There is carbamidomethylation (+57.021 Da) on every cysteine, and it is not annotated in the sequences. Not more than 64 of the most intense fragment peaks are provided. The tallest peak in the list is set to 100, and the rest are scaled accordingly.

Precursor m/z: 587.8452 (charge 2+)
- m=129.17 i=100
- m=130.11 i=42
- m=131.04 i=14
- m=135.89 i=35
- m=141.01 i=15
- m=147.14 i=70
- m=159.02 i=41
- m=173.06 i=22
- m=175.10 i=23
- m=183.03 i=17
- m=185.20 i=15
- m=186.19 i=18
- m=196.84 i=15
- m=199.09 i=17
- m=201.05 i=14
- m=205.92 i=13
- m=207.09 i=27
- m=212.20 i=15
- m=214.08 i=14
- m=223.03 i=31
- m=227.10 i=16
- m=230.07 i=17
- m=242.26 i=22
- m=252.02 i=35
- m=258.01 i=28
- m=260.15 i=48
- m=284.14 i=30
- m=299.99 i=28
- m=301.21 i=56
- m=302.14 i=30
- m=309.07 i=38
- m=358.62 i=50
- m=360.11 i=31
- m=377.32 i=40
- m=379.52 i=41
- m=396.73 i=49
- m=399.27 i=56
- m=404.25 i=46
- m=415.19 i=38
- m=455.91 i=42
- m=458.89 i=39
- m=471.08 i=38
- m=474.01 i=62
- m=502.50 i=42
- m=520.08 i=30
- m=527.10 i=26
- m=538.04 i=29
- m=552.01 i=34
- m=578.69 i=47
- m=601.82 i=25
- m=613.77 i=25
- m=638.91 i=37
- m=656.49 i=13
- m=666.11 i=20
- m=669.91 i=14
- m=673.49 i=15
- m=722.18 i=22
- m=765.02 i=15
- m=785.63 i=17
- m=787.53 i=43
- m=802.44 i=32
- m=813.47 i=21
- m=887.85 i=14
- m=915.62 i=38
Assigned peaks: 147.14 is y(1) +K, 502.50 is y(4) +ELL, 301.21 is y(5)²⁺ +V, 787.53 is y(6) +W, 915.62 is y(7) +K, 673.49 is b(6), 802.44 is b(7) +E, 129.17 is y(1)-H2O, 141.01 is b(2)-H2O, 656.49 is b(6)-NH3, 242.26 is y(2)-H2O or b(3)-H2O, 260.15 is y(2) or b(3), 578.69 is prec-H2O²⁺
Shortlist: {"TGTKWVELLK": "99%"}
PTMs: none; Precursor error: +0.1 ppm; Bonds covered: 6 of 9; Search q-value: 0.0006; From protein: Minor extracellular protease vpr (FOXG_14564, A0A0J9WTI6); Residues: 451-460; Neutral mass: 1173.676 Da; Order not fixed by the main ion series: T1-T3

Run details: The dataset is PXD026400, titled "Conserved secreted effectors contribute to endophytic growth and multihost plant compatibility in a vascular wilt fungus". Derived from Fusarium oxysporum f. sp. lycopersici 4287. Apoplastic fluid or culture filtrate concentrated on 3 kDa cutoff Amicon columns, separated by SDS-PAGE, gel pieces excised and in-gel trypsin digested; LC-MS/MS on LTQ Orbitrap Elite. Experimental condition: strain: 4287; extract: secreted proteins, 3 kDa cutoff concentrate, in-gel trypsin digest. Proteins were subjected to digestion with trypsin. The instrument was LTQ Orbitrap Elite. Expect fragment mass errors of up to 0.5 m/z.